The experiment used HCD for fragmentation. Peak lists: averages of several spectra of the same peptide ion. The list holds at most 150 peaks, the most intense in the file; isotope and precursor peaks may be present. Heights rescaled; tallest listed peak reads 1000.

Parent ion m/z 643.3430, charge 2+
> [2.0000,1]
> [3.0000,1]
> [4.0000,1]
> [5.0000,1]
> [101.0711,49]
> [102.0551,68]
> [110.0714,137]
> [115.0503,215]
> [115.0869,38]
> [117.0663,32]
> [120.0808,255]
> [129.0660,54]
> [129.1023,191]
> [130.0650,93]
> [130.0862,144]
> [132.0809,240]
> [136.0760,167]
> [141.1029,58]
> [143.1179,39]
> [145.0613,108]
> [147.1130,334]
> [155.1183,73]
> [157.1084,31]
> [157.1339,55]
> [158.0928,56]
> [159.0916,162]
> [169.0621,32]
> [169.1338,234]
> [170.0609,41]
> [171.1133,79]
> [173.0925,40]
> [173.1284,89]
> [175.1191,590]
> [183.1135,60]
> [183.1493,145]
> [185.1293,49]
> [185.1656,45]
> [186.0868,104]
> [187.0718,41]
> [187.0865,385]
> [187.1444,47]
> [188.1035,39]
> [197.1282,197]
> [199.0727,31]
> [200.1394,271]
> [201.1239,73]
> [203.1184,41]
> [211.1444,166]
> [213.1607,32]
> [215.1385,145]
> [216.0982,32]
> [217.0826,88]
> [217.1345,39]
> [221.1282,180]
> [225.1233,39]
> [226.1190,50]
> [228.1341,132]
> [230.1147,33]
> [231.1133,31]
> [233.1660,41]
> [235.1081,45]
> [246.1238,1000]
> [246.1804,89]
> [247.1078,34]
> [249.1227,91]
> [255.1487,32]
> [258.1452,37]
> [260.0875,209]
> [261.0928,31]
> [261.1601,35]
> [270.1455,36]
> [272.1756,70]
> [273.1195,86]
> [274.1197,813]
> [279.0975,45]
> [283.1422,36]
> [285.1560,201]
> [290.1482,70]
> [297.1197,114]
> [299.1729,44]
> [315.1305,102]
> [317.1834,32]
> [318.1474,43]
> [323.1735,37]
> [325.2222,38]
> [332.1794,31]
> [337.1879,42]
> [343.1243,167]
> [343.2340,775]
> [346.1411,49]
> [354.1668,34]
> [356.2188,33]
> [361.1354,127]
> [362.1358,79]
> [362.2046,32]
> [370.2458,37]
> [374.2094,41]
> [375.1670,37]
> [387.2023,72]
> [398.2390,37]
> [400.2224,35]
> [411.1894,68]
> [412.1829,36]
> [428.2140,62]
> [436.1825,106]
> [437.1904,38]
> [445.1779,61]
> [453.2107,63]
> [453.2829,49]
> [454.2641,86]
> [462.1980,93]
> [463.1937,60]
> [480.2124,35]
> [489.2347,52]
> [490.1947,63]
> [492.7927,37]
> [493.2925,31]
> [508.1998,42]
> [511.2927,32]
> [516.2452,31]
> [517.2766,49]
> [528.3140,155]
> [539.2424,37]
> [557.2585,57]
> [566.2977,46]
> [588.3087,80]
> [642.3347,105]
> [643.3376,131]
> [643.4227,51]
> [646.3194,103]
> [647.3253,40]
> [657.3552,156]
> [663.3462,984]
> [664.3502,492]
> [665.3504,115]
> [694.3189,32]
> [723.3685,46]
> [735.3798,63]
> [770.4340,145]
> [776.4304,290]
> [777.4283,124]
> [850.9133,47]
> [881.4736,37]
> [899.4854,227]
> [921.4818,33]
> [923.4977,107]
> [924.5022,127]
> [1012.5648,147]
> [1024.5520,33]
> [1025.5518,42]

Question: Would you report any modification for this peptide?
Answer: No, none to report.

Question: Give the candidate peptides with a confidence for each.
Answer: SWLEIEGQPVK (99%)

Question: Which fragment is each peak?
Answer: imm Q 101.07, imm E 102.06, y(1)-18 129.10, y(1)-17 130.09, y(1) 147.11, imm W 159.09, a(2) 246.12, y(2) 246.18, b(2) 274.12, int GQP 283.14, int EGQ-18 297.12, int EGQ 315.13, y(3)-18 325.22, y(3) 343.23, int LEI 356.22, b(3) 387.20, int EGQP 412.18, int IEGQ 428.21, y(4)-18 453.28, y(4)-17 454.26, y(5)-17 511.29, b(4) 516.25, y(5) 528.31, precursor^2+ 643.34, y(6) 657.36, y(7) 770.43, y(8)-18 881.47, y(8) 899.49, y(9) 1012.56

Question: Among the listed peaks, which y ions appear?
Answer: y1, y2, y3, y5, y6, y7, y8 and y9.

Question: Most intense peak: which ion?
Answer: For m/z 246.1238, the assignment is a(2): the first 2 residues (SW), charge 1+, minus CO.